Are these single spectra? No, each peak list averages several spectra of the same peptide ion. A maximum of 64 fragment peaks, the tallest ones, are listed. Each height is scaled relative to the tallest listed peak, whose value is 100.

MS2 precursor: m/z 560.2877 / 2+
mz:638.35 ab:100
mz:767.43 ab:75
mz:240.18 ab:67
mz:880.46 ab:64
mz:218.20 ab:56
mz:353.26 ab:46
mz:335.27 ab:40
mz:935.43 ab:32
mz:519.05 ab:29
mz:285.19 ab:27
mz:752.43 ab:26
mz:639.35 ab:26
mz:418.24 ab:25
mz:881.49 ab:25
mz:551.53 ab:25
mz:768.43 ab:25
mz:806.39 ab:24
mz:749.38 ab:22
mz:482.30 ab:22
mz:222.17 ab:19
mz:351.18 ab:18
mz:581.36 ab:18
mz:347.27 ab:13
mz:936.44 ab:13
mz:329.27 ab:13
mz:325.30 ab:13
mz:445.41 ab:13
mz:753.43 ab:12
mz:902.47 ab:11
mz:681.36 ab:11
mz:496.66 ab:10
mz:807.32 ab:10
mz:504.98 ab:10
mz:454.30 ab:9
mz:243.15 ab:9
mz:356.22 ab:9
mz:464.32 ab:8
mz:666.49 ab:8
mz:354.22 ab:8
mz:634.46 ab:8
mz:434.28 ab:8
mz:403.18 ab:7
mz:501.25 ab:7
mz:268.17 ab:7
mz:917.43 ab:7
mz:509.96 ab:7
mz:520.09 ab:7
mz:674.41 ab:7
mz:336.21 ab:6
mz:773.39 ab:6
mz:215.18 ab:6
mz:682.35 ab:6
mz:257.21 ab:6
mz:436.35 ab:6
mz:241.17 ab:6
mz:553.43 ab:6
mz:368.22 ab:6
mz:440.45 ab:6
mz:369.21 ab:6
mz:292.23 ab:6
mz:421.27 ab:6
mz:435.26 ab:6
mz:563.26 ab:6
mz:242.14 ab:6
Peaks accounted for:
- y2+ +AK, 218.20
- y3+ +E, 347.27
- y4+ +A, 418.24
- y5+ +Y, 581.36
- y6+ +G, 638.35
- y7+ +E, 767.43
- y8+ +L, 880.46
- y9++ +K, 504.98
- b2+ +E(pyro)K, 240.18
- b3+ +L, 353.26
- b4+ +E, 482.30
- b7+ +GYA, 773.39
- b8+ +E, 902.47
- y3-H2O+, 329.27
- y5-H2O+, 563.26
- y7-H2O+, 749.38
- b2-H2O+, 222.17
- b3-H2O+, 335.27
- b4-H2O+, 464.32
- a3+, 325.30
- a4+, 454.30
- a6+, 674.41
- precursor-H2O++, 551.53
- b3+ iso1, 354.22
- y6+ iso1, 639.35
- y7+ iso1, 768.43
- y8+ iso1, 881.49
Peptide: E(pyro)KLEGYAEAK
Probability correct: 0.99
Other candidates: nothing close
PTMs: cyclisation to pyroglutamate on E1
Chemical formula: C50H78N12O17
Theoretical neutral mass: 1118.5608 Da
Explained intensity: 66%
Source protein: Valine--tRNA ligase (valS, P07118)
Species: Escherichia coli

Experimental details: The biological source of the sample is Escherichia coli. Fragmented by HCD. Low-resolution MS/MS; allow 0.5 m/z on fragment masses.